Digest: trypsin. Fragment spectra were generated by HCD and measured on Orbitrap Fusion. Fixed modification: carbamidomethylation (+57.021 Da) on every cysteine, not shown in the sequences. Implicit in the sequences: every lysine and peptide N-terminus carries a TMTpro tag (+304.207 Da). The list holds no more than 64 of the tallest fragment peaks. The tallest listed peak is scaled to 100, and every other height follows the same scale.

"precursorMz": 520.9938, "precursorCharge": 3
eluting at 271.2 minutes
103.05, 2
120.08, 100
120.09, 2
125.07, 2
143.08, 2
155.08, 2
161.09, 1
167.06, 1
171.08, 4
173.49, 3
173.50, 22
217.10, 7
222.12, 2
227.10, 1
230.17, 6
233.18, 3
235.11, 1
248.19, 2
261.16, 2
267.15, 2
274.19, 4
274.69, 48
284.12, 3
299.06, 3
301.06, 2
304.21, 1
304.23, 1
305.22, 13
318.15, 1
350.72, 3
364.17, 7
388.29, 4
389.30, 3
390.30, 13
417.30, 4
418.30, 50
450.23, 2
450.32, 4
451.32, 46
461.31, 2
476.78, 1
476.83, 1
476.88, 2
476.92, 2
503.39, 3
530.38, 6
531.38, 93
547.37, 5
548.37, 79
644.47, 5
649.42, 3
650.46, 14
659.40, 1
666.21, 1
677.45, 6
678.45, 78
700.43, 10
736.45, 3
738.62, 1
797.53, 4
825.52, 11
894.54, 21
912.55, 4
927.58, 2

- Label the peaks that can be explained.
  451.32 [y1] | 548.37 [y2] | 274.69 [y2++] | 649.42 [y3] | 736.45 [y4] | 418.30 [b1] | 531.38 [b2] | 678.45 [b3] | 825.52 [b4] | 912.55 [b5] | 894.54 [b5-H2O] | 390.30 [a1] | 503.39 [a2] | 650.46 [a3] | 797.53 [a4] | 217.10 [int(FS-H2O)] | 235.11 [int(FS)] | 261.16 [int(LF)] | 120.08 [imm(F)] | 305.22 [whole tag]

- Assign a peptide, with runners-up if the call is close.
  ILFFSTPK - 0.99

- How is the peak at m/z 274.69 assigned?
  m/z 274.69 is due to y2++, that is, the last 2 residues (PK), charge 2+.